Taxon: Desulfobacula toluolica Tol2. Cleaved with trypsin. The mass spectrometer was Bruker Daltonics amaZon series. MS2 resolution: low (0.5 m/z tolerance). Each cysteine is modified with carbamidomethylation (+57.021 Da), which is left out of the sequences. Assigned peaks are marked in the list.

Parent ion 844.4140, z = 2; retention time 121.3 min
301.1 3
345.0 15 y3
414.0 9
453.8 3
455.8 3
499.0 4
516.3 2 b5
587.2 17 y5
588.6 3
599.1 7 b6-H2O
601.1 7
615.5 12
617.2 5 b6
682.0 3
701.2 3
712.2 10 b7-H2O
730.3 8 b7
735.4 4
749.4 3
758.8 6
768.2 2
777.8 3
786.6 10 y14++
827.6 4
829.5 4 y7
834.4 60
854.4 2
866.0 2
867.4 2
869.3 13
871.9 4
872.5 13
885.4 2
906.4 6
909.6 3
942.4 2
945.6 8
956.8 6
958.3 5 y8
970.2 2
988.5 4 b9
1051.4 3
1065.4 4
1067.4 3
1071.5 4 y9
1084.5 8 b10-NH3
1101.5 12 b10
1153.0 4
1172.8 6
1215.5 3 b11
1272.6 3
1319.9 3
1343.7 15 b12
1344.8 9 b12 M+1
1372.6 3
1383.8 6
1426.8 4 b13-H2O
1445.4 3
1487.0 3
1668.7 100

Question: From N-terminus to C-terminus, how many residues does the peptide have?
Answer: Length: 15 residues.

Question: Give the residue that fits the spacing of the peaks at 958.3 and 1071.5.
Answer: The match is leucine or isoleucine (L/I): gap 113.2, residue mass 113.1.

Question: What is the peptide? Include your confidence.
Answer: DGPVFTLEEINQTPK
How sure: 99%

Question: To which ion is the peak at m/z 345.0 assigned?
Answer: m/z 345.0 is assigned as y3, that is, the last 3 residues (TPK), charge 1+.

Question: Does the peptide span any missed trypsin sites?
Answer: No site was missed.

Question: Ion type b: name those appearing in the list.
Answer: b5, b6, b7, b9, b10, b11 and b12.